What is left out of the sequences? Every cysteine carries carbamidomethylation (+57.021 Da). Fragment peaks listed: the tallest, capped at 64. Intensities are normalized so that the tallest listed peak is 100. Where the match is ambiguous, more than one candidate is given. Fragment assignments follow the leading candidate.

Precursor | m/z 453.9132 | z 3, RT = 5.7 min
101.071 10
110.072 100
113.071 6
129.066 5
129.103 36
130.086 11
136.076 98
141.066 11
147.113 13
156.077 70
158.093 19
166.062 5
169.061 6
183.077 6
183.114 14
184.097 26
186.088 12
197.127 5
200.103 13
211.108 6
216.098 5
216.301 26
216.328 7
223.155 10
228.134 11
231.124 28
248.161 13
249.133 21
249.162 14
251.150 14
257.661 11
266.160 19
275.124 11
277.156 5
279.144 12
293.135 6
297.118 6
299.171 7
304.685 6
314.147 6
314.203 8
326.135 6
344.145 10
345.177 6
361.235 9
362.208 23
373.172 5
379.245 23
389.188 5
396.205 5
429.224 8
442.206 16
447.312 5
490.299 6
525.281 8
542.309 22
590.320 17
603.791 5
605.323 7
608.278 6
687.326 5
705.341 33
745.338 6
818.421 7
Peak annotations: 110.072 immonium H, 129.103 y1-H2O, 130.086 y1-NH3, 136.076 immonium Y, 147.113 y1, 216.098 int NT, 223.155 int HI-CO, 248.161 y2, 249.133 b2-NH3, 249.162 int IY-CO, 251.150 int HI, 266.160 b2, 277.156 int IY, 344.145 int DK(+100.02), 345.177 y3-NH3, 361.235 b3-H2O, 362.208 y3, 379.245 b3, 525.281 b4-NH3, 542.309 b4, 590.320 y4, 687.326 y5-H2O, 705.341 y5, 818.421 y6
Assignment: KHIYIDK(+100.02)NTK
Conf.: very high, 99%
Precursor error: -1.2 ppm
Share of listed intensity explained: 54%
Bonds covered: 8 of 9
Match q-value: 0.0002
From protein: Succinate--CoA ligase [ADP/GDP-forming] subunit alpha, mitochondrial (Suclg1, Q9WUM5)
Position in protein: 48-57
Taxon: Mus musculus
Precursor neutral mass: 1358.718 Da
Stretches of unproven order: K1-H2

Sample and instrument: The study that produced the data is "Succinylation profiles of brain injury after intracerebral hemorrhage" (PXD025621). The material is from Mus musculus. Sample details: strain: C57BL/6; material: brain tissue; treatment: sham (saline injection); time: 3 days after surgery; extract: succinyllysine-enriched peptides. Protease: trypsin. Instrument: Q Exactive HF; fragmentation: HCD.